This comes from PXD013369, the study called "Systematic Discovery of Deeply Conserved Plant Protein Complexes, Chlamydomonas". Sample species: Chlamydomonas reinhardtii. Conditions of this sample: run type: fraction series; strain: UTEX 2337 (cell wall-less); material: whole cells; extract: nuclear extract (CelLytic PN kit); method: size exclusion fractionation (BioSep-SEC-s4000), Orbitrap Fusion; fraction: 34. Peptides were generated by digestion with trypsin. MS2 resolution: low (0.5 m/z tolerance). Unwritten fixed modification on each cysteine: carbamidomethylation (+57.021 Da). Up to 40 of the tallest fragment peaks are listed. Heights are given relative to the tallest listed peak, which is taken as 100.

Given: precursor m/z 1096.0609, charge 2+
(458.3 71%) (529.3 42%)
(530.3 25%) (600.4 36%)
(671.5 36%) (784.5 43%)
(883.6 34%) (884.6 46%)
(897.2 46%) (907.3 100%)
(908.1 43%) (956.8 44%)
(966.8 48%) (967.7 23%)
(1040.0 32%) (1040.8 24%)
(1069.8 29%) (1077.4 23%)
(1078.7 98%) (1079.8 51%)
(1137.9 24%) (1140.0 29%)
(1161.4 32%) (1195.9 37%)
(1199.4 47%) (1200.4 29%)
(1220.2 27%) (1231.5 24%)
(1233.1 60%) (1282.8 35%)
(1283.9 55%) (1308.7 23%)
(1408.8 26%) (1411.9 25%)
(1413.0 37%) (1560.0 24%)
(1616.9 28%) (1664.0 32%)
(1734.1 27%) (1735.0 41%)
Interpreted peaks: 458.3 y4, 529.3 y5 +A, 600.4 y6 +A, 671.5 y7 +A, 784.5 y8 +L, 883.6 y9 +V, 1195.9 y12 +VNV, 1282.8 y13 +S, 1411.9 y14 +E, 1040.0 y20^2+, 1308.7 b12, 1734.1 b17
Peptide call: LPYDSGFESVNVVLAAAPDVK
Chance of being right: 99%
Molecular formula: C100H155N23O32
Explained intensity: 28%
Cleavages seen: 10 of 20
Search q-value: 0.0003
Stretches of unproven order: P2-F7, V10-V12, P18-K21